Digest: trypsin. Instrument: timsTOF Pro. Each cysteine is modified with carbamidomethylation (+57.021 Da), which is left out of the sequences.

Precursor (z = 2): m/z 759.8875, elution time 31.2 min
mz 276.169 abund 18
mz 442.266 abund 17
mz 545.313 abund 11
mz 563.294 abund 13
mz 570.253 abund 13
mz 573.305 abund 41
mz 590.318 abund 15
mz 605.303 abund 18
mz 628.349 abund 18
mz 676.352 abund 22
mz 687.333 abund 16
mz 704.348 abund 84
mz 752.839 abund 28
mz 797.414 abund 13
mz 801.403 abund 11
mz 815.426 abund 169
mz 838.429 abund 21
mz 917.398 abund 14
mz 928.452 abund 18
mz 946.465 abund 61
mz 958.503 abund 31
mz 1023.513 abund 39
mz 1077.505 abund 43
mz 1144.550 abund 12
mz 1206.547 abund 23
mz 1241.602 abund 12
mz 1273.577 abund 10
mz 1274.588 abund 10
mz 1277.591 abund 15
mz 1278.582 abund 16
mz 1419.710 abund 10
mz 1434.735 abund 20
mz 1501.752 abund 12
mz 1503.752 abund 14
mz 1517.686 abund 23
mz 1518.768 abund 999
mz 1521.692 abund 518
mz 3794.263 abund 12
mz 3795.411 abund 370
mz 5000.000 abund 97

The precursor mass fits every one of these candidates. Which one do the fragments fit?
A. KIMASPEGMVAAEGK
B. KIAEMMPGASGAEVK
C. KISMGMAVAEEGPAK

Candidate B, KIAEMMPGASGAEVK.

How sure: 99%
Matched peaks: [(442.266, "b(4)"), (545.313, "a(5)"), (573.305, "b(5)"), (590.318, "y(6)"), (676.352, "a(6)"), (704.348, "b(6)"), (797.414, "y(9)-18"), (801.403, "b(7)"), (815.426, "y(9)"), (928.452, "y(10)-18"), (946.465, "y(10)"), (1077.505, "y(11)"), (1144.550, "b(12)"), (1206.547, "y(12)"), (1273.577, "b(13)"), (1274.588, "b(13) M+1"), (1277.591, "y(13)"), (1518.768, "prec")]